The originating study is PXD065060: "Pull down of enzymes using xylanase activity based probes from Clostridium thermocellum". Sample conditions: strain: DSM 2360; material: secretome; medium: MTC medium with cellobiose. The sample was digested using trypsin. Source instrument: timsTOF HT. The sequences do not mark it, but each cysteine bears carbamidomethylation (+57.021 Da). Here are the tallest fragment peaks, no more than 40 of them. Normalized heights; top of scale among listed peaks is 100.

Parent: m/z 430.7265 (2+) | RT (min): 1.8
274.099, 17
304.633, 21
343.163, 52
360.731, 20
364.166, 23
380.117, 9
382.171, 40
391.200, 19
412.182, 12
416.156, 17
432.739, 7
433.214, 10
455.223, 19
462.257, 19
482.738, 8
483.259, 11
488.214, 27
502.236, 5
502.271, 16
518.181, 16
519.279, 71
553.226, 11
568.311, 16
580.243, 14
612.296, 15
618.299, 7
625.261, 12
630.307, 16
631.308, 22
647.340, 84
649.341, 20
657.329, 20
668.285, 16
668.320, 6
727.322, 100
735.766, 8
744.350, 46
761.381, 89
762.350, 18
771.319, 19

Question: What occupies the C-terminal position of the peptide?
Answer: Residue: lysine (K).

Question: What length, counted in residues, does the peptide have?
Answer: 8 residues in total.

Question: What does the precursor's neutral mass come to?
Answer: That works out to 859.438 Da: (m/z − 1.00728) × 2.

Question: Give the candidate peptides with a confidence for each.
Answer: VNQGDTVK
How sure: firm, 98%

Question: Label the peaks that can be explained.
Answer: y4 = 462.257 | y5 = 519.279 | y6 = 647.340 | y7 = 761.381 | y6-NH3 = 630.307 | y7-NH3 = 744.350 | b4-NH3 = 382.171

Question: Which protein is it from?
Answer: Biotin/lipoyl attachment domain-containing protein (Cthe_0700, A3DDA6), residues 79 to 86.

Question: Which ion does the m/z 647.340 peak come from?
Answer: For m/z 647.340, the assignment is y6: the last 6 residues (QGDTVK), charge 1+.

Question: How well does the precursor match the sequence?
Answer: The calculated m/z comes out at 430.7272, for an error of -1.7 ppm.